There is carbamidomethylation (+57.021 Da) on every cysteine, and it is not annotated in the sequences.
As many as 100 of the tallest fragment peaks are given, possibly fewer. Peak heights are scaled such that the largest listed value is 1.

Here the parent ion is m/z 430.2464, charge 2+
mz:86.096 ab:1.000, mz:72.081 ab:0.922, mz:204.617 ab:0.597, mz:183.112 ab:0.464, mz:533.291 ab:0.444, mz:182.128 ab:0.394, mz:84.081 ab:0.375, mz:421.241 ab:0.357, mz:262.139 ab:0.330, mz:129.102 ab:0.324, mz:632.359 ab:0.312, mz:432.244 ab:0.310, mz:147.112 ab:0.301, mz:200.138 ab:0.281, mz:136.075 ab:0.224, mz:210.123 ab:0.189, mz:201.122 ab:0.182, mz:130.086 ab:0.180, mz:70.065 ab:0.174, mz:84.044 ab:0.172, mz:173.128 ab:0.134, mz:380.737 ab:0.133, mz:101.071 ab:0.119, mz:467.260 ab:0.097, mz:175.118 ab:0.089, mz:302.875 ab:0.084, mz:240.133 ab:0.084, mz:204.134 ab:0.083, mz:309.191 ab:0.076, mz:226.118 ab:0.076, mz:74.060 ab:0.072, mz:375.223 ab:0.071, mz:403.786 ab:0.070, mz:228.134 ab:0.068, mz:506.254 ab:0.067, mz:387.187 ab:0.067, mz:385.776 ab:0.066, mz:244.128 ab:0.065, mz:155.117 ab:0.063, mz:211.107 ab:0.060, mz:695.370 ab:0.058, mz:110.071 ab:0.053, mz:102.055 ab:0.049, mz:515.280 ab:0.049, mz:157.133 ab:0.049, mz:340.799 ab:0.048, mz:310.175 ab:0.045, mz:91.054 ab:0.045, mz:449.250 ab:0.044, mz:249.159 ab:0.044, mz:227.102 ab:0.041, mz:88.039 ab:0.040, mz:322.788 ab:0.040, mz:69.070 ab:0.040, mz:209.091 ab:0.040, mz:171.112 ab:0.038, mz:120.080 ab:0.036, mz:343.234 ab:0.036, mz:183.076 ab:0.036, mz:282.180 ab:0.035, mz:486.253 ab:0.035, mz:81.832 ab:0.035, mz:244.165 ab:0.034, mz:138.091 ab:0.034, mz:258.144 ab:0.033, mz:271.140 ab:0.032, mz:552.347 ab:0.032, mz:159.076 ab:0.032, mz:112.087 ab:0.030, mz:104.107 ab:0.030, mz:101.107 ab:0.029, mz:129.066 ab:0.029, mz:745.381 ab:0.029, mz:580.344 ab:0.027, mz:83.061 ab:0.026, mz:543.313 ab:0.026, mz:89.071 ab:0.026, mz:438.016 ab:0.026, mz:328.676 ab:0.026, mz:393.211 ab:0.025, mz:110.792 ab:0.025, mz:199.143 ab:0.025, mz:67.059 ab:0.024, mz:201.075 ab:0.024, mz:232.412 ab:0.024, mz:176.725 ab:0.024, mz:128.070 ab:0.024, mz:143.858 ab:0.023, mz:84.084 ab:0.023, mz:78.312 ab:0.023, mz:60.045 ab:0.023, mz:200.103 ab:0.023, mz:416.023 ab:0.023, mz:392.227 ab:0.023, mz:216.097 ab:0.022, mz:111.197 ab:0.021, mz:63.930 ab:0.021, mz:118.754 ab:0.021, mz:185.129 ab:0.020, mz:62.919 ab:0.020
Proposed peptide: KQ[Deamidated]EKTPK (prob. 0.25)
Measured neutral mass: 858.478 Da
Annotation: imm(P) = 70.065 | imm(T) = 74.060 | imm(E-18) = 84.044 | imm(K-17) = 84.081 | a1 = 101.107 | imm(E) = 102.055 | y1-18 = 129.102 | y1-17 = 130.086 | y1 = 147.112 | b2-18 = 240.133 | y2 = 244.165 | b2 = 258.144 | b3 = 387.187 | precursor-18^2 = 421.241 | b4 = 515.280 | b6-18 = 695.370

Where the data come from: The biological source of the sample is Mus musculus. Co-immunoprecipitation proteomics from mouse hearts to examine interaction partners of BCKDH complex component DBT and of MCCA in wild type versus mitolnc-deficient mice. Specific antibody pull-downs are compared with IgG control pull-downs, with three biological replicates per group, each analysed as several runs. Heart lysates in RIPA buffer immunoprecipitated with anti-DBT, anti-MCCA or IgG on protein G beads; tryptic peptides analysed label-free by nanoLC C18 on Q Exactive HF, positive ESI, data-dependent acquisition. Sample conditions: treatment: anti-DBT antibody pull-down. The peptides come from proteins digested with trypsin. MS2 fragmentation method: HCD.